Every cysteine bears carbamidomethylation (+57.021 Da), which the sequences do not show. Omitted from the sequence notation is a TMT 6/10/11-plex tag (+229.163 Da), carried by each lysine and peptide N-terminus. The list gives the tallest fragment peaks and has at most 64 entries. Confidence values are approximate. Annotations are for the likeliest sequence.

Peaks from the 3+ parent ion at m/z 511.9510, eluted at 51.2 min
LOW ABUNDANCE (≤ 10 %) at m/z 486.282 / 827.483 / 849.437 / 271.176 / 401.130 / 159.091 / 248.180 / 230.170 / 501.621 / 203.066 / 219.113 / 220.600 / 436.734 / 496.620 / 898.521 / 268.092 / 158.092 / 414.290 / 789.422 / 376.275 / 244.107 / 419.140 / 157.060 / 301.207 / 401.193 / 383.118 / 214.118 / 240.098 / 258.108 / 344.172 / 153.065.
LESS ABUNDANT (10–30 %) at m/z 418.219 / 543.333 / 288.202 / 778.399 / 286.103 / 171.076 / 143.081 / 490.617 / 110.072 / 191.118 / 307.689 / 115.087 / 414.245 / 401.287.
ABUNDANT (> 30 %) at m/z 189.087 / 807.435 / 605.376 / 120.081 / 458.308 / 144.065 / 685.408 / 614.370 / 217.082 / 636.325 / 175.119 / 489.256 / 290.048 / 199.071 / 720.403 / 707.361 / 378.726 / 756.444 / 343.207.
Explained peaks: y1+ +R = 175.12 | y3+ +GW = 418.22 | y4+ +A = 489.26 | y5+ +F = 636.33 | y6+ +A = 707.36 | y7+ +A = 778.40 | y8+ +A = 849.44 | b1+ +A = 301.21 | b2+ +I = 414.29 | b3+ +E = 543.33 | b4+ +A = 614.37 | b5+ +A = 685.41 | b6+ +A = 756.44 | b7+ +A = 827.48 | b8+ +A = 898.52 | y1-NH3+ = 158.09 | y2-NH3+ = 344.17 | y3-NH3+ = 401.19 | int AAA = 214.12 | immonium F = 120.08 | immonium W = 159.09 | intact tag = 230.17
Top candidate: AIEAAAAAFAGWR [0.99]
Chemical formula: C68[13C]4H109N18[15N]O18 | Monoisotopic mass: 1532.8303 Da | Mass error: +0.6 ppm | Intensity explained: 37% | Cleavages seen: 11 of 12 | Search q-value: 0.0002 | Measured neutral mass: 1532.831 Da | Order not fixed by the main ion series: G11-W12

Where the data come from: Sample: Oceanidesulfovibrio marinus. Conditions of this sample: run type: fraction series; strain: CS1; material: cells. Proteolysis: trypsin. Instrument: Q Exactive Plus, HCD.